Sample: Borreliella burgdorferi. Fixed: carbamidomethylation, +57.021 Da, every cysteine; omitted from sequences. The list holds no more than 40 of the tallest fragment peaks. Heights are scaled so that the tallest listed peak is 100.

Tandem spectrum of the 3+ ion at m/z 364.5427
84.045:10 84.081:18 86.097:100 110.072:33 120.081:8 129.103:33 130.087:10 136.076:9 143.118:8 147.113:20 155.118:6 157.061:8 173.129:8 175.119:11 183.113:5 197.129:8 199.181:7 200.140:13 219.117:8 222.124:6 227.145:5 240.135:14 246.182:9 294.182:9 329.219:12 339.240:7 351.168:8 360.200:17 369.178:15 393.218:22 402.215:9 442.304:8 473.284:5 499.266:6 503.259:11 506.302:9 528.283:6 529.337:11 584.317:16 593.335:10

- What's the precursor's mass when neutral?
  Multiplying (m/z − 1.00728) by 3 gives a neutral mass of 1090.606 Da.

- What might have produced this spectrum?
    QKELSIM(+15.99)VK - 99%

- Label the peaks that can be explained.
  147.113 is y1, 246.182 is y2, 393.218 is y3, 506.302 is y4, 593.335 is y5, 129.103 is y1-H2O, 130.087 is y1-NH3, 329.219 is y3-CH4SO, 442.304 is y4-CH4SO, 529.337 is y5-CH4SO, 240.135 is b2-NH3, 120.081 is b2-H2O²⁺, 369.178 is b3-NH3, 360.200 is internal IM(+15.99)V, 84.045 is imm. E-H2O, 84.081 is imm. K-NH3, 86.097 is imm. L/I

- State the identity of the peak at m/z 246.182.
  The peak at m/z 246.182 is the ion y2, which here means the last 2 residues (VK), charge 1+.

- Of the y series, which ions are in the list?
  y1, y2, y3, y4 and y5.